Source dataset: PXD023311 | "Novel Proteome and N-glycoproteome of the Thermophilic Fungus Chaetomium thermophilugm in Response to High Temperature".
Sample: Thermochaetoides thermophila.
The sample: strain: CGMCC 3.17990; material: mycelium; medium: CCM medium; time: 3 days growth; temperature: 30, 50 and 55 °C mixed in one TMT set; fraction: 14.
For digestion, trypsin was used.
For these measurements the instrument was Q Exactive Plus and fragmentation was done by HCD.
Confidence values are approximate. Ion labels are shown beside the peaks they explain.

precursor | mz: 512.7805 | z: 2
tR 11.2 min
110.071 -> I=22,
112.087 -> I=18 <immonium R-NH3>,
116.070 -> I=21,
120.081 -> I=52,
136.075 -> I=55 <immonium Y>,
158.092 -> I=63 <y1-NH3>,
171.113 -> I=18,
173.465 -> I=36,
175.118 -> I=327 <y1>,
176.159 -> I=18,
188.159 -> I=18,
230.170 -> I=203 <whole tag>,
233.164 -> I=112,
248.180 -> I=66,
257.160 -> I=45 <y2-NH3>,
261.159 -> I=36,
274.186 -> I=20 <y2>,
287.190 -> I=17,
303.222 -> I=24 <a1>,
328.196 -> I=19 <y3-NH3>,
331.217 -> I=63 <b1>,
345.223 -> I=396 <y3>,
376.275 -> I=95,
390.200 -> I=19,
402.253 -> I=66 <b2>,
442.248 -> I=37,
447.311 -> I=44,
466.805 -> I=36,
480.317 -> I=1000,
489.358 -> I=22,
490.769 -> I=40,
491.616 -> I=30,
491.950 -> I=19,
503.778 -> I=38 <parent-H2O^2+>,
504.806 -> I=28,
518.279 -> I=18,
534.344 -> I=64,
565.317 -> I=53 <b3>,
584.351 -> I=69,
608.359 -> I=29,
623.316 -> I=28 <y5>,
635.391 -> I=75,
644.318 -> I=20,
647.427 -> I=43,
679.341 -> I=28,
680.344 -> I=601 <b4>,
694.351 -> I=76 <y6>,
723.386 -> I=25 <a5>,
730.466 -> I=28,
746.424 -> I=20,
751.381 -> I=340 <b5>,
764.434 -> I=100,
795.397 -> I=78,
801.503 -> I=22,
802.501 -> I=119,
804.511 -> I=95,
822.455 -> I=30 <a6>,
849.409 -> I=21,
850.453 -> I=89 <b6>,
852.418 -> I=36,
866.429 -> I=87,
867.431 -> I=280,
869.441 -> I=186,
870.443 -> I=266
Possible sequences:
1. (tmt)-TAYDAVR - 0.90
Formula: C42[13C]4H74N11[15N]O14
Theoretical neutral mass: 1023.5552 Da
Precursor error: -8.5 ppm
Backbone bonds with an ion: 6 of 6
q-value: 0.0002
Protein match: Histone acetyltransferase type B catalytic subunit (CTHT_0069790, G0SHF0)
Location: 336-342
Species: Chaetomium thermophilum
Measured neutral mass: 1023.546 Da